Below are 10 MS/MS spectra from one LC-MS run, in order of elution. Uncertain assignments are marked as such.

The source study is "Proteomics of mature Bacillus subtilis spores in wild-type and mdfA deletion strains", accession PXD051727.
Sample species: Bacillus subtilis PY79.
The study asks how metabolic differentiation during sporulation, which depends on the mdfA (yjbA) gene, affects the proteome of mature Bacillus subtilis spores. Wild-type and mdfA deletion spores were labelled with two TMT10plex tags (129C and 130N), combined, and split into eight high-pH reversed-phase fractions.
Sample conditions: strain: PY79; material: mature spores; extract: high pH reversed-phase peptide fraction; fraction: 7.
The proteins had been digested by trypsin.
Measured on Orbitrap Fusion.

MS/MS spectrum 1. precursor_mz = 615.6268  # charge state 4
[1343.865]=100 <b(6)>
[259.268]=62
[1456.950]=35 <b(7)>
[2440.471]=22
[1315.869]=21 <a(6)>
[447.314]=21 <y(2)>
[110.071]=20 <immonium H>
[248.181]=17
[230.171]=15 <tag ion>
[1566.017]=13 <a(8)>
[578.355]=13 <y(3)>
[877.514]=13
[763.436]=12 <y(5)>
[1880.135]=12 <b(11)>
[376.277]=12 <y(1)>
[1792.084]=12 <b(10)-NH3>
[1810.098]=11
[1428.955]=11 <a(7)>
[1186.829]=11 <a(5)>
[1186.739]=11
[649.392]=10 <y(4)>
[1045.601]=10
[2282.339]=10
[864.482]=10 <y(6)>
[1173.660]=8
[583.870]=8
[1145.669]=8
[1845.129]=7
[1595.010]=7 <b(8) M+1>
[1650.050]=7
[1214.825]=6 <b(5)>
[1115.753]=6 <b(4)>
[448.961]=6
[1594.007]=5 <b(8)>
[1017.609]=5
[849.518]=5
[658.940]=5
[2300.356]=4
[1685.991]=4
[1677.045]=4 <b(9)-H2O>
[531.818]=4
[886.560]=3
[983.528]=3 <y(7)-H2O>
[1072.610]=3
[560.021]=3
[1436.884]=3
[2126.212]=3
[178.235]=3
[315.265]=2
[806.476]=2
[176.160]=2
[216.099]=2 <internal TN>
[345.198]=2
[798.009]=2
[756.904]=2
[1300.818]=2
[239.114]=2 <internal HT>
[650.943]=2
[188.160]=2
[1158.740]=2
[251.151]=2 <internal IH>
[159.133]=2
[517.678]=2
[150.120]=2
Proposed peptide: (tmt)-K(tmt)K(tmt)GNVEIHTNAMAK(tmt) selected as M+2, 99%

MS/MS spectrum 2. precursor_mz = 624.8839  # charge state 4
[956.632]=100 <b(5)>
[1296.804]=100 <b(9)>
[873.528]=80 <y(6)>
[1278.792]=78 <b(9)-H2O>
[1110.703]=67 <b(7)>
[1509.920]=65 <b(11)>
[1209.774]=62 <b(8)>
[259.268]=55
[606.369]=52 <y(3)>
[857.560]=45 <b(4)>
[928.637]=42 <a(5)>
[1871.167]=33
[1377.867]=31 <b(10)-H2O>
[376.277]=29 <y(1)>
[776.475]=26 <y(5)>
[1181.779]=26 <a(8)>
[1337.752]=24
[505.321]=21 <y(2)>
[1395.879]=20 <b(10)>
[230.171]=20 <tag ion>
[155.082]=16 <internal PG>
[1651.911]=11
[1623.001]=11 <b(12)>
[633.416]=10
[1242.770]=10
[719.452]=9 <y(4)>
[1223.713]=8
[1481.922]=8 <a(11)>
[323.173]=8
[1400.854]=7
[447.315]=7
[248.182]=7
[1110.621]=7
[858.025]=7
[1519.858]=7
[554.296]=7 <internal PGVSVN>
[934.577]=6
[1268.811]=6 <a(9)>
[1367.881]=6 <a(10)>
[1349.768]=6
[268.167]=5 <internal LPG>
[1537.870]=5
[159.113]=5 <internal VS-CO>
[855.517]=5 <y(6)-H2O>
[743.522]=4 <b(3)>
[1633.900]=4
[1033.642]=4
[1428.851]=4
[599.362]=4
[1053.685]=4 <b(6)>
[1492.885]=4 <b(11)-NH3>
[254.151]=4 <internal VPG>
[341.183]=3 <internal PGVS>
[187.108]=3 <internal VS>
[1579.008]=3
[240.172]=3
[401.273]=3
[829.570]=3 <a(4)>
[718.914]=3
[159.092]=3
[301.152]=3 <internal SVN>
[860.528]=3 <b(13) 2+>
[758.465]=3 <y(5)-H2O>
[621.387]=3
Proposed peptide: (tmt)-K(tmt)GVNVPGVSVNLPGITEK(tmt) selected as M+1, 99%

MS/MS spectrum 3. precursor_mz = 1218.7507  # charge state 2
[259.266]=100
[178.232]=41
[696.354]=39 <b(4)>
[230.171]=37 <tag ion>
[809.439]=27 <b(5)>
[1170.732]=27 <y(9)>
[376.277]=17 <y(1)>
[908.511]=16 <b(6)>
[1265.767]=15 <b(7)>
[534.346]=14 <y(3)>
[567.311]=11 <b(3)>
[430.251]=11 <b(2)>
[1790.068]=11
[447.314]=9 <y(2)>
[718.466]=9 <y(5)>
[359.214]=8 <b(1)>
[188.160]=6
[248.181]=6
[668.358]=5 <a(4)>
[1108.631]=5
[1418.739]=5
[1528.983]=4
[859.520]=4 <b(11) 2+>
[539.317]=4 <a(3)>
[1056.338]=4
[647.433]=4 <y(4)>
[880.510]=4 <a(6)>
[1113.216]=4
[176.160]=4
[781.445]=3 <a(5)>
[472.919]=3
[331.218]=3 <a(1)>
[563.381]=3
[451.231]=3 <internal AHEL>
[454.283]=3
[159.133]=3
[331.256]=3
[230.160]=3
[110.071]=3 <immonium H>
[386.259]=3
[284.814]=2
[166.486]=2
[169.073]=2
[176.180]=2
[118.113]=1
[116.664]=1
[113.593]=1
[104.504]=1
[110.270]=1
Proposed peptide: (tmt)-EAHELVK(tmt)PILEAISAK(tmt) selected as M+1, 99%

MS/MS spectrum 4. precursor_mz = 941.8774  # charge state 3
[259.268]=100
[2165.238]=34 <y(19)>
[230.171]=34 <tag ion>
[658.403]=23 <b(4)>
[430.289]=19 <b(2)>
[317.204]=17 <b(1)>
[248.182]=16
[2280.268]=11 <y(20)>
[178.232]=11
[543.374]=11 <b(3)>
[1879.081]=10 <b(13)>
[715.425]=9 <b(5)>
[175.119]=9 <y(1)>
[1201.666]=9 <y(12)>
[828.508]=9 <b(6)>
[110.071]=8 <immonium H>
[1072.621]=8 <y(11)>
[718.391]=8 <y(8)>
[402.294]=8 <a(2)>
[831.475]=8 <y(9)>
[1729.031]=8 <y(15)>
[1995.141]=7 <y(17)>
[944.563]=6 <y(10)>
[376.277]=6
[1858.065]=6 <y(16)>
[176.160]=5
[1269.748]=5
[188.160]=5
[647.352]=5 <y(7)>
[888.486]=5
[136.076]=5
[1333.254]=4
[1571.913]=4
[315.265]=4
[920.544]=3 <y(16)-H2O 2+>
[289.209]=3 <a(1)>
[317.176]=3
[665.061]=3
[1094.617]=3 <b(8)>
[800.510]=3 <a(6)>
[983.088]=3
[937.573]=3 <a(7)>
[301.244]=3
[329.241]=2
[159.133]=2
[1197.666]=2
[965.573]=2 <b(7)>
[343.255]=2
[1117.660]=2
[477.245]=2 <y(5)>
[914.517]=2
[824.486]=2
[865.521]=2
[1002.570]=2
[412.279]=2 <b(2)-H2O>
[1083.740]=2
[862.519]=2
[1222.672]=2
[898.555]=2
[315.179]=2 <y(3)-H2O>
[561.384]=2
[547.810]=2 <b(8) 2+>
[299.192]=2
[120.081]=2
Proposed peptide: (tmt)-SIIN(deam)GLHEGLK(tmt)EQLLAGLSGSAR selected as M+1, 90%

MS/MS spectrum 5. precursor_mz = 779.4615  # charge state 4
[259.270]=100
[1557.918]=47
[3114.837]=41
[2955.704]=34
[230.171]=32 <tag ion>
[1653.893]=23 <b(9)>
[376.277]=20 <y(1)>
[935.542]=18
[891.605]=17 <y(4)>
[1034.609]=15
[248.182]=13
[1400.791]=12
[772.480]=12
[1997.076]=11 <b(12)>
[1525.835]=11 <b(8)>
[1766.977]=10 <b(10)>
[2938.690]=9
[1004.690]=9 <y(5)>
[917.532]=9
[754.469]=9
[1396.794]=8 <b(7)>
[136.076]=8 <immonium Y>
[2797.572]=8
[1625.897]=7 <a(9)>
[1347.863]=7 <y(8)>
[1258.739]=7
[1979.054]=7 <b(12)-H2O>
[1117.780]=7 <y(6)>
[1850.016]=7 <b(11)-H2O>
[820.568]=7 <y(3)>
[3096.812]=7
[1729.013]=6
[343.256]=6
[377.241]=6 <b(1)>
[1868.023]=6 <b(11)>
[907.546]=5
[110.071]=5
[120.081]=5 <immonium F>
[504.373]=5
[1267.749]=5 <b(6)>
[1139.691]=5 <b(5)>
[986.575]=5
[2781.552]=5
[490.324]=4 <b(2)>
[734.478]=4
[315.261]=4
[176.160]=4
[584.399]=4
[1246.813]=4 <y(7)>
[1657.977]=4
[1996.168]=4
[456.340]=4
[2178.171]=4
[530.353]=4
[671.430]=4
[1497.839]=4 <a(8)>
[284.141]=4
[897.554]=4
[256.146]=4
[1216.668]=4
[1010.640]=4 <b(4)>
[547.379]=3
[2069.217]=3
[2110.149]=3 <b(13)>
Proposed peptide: (tmt)-FLYK(tmt)EQEEQLTELIASK(tmt)K(tmt) selected as M+1, 99%

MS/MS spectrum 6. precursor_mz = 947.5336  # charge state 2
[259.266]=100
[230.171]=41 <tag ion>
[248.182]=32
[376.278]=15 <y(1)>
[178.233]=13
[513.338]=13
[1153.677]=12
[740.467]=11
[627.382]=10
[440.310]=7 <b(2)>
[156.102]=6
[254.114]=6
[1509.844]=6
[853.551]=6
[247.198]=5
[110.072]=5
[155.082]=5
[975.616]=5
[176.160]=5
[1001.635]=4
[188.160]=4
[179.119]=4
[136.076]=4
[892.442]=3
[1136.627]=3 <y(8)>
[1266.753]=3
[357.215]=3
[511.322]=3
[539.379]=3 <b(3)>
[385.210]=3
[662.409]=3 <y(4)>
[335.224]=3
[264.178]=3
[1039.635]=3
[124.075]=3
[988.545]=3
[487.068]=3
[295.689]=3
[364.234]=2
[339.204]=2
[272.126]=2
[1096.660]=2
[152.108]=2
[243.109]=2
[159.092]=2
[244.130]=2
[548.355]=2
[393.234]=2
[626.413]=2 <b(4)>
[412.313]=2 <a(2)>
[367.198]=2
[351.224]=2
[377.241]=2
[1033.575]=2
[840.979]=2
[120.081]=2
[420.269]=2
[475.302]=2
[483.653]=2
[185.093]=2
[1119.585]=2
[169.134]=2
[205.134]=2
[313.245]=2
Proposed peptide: (tmt)-PLVSMTEMLNTAK(tmt) selected as M+1, 85%; something else, 15%

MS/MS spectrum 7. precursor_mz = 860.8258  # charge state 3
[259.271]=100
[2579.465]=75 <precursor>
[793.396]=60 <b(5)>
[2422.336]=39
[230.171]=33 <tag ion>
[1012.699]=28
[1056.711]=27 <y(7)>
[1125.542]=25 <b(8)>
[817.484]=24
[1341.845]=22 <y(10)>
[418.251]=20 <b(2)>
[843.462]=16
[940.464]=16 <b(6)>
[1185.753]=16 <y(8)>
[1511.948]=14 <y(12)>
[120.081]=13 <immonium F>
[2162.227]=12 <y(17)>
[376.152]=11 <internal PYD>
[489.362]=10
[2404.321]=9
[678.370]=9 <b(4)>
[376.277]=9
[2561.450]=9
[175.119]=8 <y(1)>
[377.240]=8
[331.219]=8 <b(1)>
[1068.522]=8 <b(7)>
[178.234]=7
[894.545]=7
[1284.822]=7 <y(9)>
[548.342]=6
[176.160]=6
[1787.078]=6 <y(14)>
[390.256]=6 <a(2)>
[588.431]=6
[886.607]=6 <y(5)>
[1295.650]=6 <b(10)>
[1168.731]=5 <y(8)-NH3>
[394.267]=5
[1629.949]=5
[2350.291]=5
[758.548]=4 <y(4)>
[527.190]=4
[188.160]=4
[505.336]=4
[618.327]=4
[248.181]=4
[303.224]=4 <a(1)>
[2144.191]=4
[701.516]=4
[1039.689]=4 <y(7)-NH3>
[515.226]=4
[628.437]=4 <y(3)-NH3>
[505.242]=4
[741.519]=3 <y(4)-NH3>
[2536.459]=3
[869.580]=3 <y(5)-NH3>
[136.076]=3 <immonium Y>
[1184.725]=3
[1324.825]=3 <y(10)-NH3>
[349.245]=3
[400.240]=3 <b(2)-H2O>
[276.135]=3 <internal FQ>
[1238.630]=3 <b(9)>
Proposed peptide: (tmt)-TSPYDFQGLGVEGLQILK(tmt)R selected as M+1, 99%

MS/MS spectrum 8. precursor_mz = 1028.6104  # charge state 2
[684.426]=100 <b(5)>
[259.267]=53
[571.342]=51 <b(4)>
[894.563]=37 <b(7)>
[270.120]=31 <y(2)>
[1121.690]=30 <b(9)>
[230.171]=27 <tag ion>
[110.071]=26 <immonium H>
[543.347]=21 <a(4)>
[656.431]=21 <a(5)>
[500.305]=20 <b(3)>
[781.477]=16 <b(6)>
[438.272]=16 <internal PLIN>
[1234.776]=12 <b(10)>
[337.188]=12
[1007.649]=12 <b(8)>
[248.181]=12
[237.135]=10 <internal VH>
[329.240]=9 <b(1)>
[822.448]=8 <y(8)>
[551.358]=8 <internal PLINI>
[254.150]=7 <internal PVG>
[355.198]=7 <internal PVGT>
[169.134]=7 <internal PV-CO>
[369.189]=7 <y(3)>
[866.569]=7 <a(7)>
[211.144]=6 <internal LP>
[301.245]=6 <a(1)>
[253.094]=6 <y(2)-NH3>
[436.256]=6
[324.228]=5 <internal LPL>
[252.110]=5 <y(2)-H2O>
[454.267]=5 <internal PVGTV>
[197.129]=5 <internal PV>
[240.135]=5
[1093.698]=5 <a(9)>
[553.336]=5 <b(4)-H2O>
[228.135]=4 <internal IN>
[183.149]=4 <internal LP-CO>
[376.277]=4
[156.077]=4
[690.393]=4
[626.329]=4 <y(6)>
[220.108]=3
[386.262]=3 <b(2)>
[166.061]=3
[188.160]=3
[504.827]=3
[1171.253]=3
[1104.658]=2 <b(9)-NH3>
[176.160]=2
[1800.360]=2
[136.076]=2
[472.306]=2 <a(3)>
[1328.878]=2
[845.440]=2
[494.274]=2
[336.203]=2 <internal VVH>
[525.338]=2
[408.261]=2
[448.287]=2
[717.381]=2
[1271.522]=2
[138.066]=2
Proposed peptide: (tmt)-VGNALPLINIPVGTVVHN, 99%

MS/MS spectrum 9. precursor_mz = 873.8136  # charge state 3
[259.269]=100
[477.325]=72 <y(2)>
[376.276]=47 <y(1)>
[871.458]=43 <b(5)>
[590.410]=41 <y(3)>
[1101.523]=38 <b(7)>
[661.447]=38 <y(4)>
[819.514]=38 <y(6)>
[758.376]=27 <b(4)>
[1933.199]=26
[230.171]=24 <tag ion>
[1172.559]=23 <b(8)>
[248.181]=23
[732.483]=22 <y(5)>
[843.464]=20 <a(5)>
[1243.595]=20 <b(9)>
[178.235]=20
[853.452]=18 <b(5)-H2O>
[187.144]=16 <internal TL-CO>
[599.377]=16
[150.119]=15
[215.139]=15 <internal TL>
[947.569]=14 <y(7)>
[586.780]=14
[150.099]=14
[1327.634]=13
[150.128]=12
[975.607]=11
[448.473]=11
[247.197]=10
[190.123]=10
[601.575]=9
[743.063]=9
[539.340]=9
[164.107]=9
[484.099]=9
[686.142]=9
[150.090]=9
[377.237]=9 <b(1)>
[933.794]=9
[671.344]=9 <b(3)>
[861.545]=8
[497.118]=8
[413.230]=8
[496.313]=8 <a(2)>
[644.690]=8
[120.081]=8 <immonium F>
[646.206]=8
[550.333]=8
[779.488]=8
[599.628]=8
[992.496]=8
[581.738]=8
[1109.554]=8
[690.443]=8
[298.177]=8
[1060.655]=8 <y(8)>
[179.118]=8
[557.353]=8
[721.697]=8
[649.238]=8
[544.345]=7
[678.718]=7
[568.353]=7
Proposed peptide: (tmt)-FFM(ox)SIDDAATLTLQSAAITK(tmt) selected as M+1, 99%

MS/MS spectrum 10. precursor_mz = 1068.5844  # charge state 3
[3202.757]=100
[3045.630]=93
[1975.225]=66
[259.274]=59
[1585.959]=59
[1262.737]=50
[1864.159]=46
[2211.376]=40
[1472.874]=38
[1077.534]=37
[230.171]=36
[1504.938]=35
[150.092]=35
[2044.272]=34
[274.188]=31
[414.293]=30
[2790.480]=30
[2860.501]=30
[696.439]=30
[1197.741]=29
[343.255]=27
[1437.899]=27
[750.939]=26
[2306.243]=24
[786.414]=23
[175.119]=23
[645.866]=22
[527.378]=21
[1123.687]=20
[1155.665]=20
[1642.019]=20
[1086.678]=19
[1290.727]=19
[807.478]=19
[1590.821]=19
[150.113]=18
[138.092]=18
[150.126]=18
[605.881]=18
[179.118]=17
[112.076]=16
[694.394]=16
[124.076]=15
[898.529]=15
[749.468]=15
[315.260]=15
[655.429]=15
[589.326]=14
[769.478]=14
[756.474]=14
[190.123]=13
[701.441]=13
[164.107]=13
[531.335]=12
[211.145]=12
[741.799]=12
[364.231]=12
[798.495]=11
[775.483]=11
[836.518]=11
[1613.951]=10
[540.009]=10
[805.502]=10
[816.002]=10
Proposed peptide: none found